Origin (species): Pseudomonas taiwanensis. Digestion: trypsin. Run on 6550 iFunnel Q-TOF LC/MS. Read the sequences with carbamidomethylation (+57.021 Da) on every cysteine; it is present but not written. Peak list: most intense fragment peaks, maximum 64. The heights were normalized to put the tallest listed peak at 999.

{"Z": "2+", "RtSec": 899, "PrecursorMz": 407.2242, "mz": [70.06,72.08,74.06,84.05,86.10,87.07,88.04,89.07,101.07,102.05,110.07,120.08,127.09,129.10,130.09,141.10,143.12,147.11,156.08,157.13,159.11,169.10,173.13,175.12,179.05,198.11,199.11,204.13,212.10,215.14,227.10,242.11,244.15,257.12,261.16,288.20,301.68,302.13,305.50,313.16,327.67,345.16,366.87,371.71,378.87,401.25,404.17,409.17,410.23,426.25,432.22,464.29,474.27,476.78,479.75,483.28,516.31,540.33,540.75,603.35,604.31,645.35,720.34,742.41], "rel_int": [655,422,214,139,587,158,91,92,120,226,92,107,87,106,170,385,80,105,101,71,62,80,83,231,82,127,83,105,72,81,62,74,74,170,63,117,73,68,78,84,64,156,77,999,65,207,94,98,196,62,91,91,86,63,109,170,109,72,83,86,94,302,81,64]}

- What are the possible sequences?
  APEDLLR
Confidence in the match: 95%

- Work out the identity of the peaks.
  70.06 is immonium P; 84.05 is immonium E-H2O; 86.10 is immonium L/I; 88.04 is immonium D; 102.05 is immonium E; 141.10 is a2; 169.10 is b2; 175.12 is y1; 288.20 is y2; 371.71 is y6 2+; 516.31 is y4; 645.35 is y5; 742.41 is y6

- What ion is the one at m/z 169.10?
  m/z 169.10 is due to b2, that is, the first 2 residues (AP), charge 1+.

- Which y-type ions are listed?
  y1, y2, y4, y5 and y6.

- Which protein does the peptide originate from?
  SDR family NAD(P)-dependent oxidoreductase (HU747_04180, A0ABR6V2Q5), residues 35 to 41.